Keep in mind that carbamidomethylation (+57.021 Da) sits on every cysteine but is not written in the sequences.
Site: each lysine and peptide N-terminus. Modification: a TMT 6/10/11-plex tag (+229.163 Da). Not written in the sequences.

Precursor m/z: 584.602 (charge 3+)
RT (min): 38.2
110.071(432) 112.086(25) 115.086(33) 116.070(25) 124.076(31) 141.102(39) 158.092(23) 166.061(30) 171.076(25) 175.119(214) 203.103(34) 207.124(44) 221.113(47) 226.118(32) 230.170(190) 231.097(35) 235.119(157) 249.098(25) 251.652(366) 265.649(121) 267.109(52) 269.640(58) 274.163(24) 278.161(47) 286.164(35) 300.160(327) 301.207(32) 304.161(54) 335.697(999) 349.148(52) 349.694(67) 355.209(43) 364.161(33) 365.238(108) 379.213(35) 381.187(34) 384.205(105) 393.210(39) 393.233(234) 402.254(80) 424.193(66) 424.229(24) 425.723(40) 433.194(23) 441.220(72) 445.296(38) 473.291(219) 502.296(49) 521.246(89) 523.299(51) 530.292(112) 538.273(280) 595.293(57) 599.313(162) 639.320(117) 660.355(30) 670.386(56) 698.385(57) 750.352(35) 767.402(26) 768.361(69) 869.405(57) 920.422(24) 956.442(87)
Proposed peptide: YHS(+79.97)VSTETPHER (99%)
Elemental formula: C69[13C]4H112N20[15N]O27P | Intensity explained: 59% | Bonds covered: 11 of 11 | Protein match: TBC1 domain family member 1 (TBC1D1, Q86TI0) | Protein positions: 625-636 | Organism: Homo sapiens | Neutral mass: 1750.784 Da | Order taken from the database: none
Fragment ions:
110.071(432) [immonium H] 112.086(25) [immonium R-NH3] 115.086(33) [?] 116.070(25) [?] 124.076(31) [?] 141.102(39) [?] 158.092(23) [y1-NH3] 166.061(30) [?] 171.076(25) [?] 175.119(214) [y1] 203.103(34) [int(TE-CO)] 207.124(44) [int(PH-CO)] 221.113(47) [y3^2] 226.118(32) [?] 230.170(190) [tag ion] 231.097(35) [int(TE)] 235.119(157) [int(PH)] 249.098(25) [int(HE-H2O)] 251.652(366) [?] 265.649(121) [b2^2] 267.109(52) [int(HE)] 269.640(58) [y4^2] 274.163(24) [?] 278.161(47) [?] 286.164(35) [?] 300.160(327) [b3-H3PO4^2] 301.207(32) [?] 304.161(54) [y2] 335.697(999) [?] 349.148(52) [b3^2] 349.694(67) [b4-H3PO4^2] 355.209(43) [?] 364.161(33) [int(PHE)] 365.238(108) [a1] 379.213(35) [?] 381.187(34) [?] 384.205(105) [?] 393.210(39) [b5-H3PO4^2] 393.233(234) [b1] 402.254(80) [?] 424.193(66) [y3-NH3] 424.229(24) [?] 425.723(40) [?] 433.194(23) [b5-H2O^2] 441.220(72) [y3] 445.296(38) [?] 473.291(219) [?] 502.296(49) [a2] 521.246(89) [y4-NH3] 523.299(51) [?] 530.292(112) [b2] 538.273(280) [y4] 595.293(57) [?] 599.313(162) [b3-H3PO4] 639.320(117) [y5] 660.355(30) [?] 670.386(56) [?] 698.385(57) [b4-H3PO4] 750.352(35) [y6-H2O] 767.402(26) [?] 768.361(69) [y6] 869.405(57) [y7] 920.422(24) [?] 956.442(87) [y8]

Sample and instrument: Sample species: Homo sapiens. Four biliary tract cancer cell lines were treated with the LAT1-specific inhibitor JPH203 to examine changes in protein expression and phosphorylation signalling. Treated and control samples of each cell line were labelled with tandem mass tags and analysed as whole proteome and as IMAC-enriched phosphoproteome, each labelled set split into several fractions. Recorded for this sample: strain: KKU-055; material: biliary tract cancer cells; extract: IMAC phosphopeptide enrichment. Protease: trypsin. Instrument used: Q Exactive.